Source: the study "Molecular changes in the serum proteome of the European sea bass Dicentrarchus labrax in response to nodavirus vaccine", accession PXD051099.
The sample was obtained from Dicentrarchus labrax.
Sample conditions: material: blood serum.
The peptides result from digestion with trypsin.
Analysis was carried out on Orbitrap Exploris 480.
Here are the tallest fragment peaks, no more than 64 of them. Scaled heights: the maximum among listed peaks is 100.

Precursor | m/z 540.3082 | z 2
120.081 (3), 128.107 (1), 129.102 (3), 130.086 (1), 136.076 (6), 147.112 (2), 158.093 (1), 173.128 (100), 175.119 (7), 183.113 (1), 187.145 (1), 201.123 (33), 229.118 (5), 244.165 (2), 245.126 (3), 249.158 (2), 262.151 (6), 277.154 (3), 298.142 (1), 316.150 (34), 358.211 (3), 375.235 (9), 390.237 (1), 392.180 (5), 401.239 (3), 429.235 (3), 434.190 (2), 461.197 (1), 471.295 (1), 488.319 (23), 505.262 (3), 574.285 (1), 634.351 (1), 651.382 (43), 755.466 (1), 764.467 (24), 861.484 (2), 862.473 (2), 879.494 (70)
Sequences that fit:
  SLDLYLLSR - 0.99
Monoisotopic mass: 1078.6023 Da
Precursor mass error: -0.4 ppm
Share of listed intensity explained: 96%
Cleavages seen: 7 of 8
Species: Dicentrarchus labrax
Observed mass: 1078.602 Da
Peaks accounted for: {"136.076": "immonium Y", "158.093": "y1-NH3", "173.128": "a2", "175.119": "y1", "183.113": "b2-H2O", "201.123": "b2", "229.118": "internal LD", "245.126": "y2-NH3", "249.158": "internal LY-CO", "262.151": "y2", "277.154": "internal LY", "298.142": "b3-H2O", "316.150": "b3", "358.211": "y3-NH3", "375.235": "y3", "390.237": "internal LYL", "392.180": "internal DLY", "401.239": "a4", "429.235": "b4", "471.295": "y4-NH3", "488.319": "y4", "505.262": "internal LDLY", "574.285": "b5-H2O", "634.351": "y5-NH3", "651.382": "y5", "764.467": "y6", "861.484": "y7-H2O", "862.473": "y7-NH3", "879.494": "y7"}